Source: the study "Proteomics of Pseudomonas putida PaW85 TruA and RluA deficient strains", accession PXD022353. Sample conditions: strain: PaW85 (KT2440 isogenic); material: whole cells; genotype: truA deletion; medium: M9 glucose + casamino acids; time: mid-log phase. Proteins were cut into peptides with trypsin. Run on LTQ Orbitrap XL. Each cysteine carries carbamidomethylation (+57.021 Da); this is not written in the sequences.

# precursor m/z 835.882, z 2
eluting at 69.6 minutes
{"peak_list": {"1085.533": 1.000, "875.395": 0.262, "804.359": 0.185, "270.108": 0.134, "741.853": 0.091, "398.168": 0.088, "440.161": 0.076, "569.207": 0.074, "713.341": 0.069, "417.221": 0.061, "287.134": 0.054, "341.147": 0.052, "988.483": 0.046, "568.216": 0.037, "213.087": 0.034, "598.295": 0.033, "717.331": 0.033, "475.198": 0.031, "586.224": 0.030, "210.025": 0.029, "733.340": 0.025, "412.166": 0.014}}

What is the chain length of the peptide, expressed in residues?
The peptide is 17 residues long.

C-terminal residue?
R, arginine.

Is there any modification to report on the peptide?
No, nothing to report.

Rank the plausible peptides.
GMGPDQPIASNADANGR
Certainty: firm, 99%

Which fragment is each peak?
internal PD: 213.087
internal GPD: 270.108
internal PDQ: 341.147
internal GPDQ: 398.168
y4: 417.221
b5-H2O: 440.161
b6-H2O: 568.216
b6-NH3: 569.207
b6: 586.224
y12-H2O^2: 598.295
y14^2: 713.341
y7: 717.331
y15-NH3^2: 733.340
y15^2: 741.853
y8: 804.359
y9: 875.395
y10: 988.483
y11: 1085.533

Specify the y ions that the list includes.
y4, y7, y8, y9, y10, y11, y14 and y15.